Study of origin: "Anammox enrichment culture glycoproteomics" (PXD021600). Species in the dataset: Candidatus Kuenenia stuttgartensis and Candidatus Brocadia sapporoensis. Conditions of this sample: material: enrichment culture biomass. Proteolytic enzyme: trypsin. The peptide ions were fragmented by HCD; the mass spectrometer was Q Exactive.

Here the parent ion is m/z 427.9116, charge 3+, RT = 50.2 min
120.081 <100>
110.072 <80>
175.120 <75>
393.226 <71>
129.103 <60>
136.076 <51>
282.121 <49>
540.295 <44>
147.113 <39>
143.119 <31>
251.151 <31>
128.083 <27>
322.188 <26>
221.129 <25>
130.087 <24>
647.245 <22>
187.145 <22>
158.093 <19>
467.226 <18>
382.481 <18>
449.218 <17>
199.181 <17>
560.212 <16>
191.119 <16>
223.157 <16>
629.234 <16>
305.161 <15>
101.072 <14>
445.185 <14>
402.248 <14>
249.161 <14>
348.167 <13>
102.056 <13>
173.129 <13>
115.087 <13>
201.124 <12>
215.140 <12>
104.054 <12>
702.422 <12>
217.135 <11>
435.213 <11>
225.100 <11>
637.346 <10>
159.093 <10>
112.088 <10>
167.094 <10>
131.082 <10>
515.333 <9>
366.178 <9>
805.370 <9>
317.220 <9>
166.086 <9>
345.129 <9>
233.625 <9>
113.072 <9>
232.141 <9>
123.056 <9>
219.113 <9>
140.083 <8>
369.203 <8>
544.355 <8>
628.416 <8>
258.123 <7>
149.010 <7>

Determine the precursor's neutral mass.
That works out to 1280.713 Da: (m/z − 1.00728) × 3.

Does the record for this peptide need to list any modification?
No, none to report.

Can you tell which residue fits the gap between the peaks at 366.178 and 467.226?
A gap of 101.048 fits threonine (T), residue mass 101.048.

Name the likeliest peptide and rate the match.
HLDTLSANLGIK
Confidence in the match: 99%

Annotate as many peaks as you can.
{"110.072": "Imm-H", "129.103": "y1-H2O", "130.087": "y1-NH3", "147.113": "y1", "223.157": "a2", "251.151": "b2", "317.220": "y3", "348.167": "b3-H2O", "366.178": "b3", "449.218": "b4-H2O", "467.226": "b4", "702.422": "y7"}

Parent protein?
Ribonuclease Y (rny, Q1PVG9, Kuenenia stuttgartiensis), residues 109 to 120.

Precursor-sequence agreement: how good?
+3.2 ppm, based on a calculated m/z of 427.9102.

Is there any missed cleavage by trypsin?
Zero missed sites.

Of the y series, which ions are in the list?
y1, y3 and y7.